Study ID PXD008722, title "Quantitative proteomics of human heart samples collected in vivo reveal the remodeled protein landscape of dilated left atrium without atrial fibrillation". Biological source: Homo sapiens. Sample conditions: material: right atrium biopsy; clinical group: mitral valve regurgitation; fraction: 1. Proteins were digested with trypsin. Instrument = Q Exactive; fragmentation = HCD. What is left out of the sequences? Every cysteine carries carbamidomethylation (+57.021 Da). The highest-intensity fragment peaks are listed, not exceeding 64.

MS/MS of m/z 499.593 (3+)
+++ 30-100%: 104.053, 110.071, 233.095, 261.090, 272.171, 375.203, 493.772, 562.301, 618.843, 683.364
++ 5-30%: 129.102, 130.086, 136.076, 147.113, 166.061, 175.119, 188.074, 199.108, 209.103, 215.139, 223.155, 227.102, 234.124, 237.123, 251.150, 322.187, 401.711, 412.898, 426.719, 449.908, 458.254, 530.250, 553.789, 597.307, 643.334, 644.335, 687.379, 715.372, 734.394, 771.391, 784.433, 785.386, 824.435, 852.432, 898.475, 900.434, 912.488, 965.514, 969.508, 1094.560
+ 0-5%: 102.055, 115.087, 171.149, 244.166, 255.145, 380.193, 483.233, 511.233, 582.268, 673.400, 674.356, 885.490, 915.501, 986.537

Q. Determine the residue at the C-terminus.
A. Arginine, written R.

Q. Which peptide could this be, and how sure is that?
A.
1. MELHALSTGREPR (very strong, 99%)

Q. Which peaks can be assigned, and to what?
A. [(102.055, "immonium E"), (104.053, "immonium M"), (110.071, "immonium H"), (175.119, "y1"), (199.108, "internal EP-CO"), (209.103, "internal HA"), (223.155, "internal LH-CO"), (227.102, "internal EP"), (233.095, "a2"), (251.150, "internal LH"), (255.145, "y2-NH3"), (261.090, "b2"), (272.171, "y2"), (322.187, "internal LHA"), (375.203, "y10 3+"), (380.193, "internal ELH"), (401.711, "y7 2+"), (412.898, "y11 3+"), (458.254, "y8 2+"), (493.772, "y9 2+"), (511.233, "b4"), (553.789, "y10-NH3 2+"), (562.301, "y10 2+"), (582.268, "b5"), (597.307, "y5-NH3"), (618.843, "y11 2+"), (674.356, "y12-H2O 2+"), (683.364, "y12 2+"), (785.386, "y7-NH3"), (898.475, "y8-NH3"), (915.501, "y8"), (969.508, "y9-NH3"), (986.537, "y9")]